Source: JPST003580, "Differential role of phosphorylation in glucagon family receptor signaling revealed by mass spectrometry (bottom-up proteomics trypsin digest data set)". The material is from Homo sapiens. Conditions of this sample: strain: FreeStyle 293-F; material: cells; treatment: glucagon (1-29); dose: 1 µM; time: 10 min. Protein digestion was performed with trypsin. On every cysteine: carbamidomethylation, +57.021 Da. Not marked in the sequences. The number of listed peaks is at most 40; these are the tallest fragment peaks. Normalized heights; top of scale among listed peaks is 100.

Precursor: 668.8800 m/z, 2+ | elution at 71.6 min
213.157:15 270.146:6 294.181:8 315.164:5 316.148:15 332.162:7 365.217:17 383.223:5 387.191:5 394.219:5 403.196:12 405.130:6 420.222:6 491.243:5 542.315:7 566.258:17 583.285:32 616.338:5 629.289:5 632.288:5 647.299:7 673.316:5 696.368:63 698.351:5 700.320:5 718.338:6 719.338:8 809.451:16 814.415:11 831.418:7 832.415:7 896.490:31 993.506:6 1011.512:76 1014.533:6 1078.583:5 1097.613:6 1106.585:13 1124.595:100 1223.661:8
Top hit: LVLDSIIW(+31.99)AFK
Match confidence: 0.90
Modifications: dioxidation on W8 | Molecular formula: C65H101N13O17 | Calculated mass: 1335.7438 Da | Precursor error: +1.2 ppm | Bonds covered: 9 of 10 | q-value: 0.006 | Protein: Exportin-1 (XPO1, O14980) | Species: Homo sapiens | Stretches of unproven order: F10-K11
Peak identities:
213.157 15 b2+
270.146 6 unassigned
294.181 8 y2+
315.164 5 unassigned
316.148 15 int. LDS
332.162 7 int. IW(+31.99)
365.217 17 y3+
383.223 5 unassigned
387.191 5 unassigned
394.219 5 unassigned
403.196 12 int. IW(+31.99)A
405.130 6 unassigned
420.222 6 unassigned
491.243 5 unassigned
542.315 7 unassigned
566.258 17 y4-NH3+
583.285 32 y4+
616.338 5 unassigned
629.289 5 unassigned
632.288 5 unassigned
647.299 7 unassigned
673.316 5 unassigned
696.368 63 y5+
698.351 5 unassigned
700.320 5 unassigned
718.338 6 unassigned
719.338 8 unassigned
809.451 16 y6+
814.415 11 unassigned
831.418 7 unassigned
832.415 7 unassigned
896.490 31 y7+
993.506 6 y8-H2O+
1011.512 76 y8+
1014.533 6 unassigned
1078.583 5 unassigned
1097.613 6 unassigned
1106.585 13 y9-H2O+
1124.595 100 y9+
1223.661 8 y10+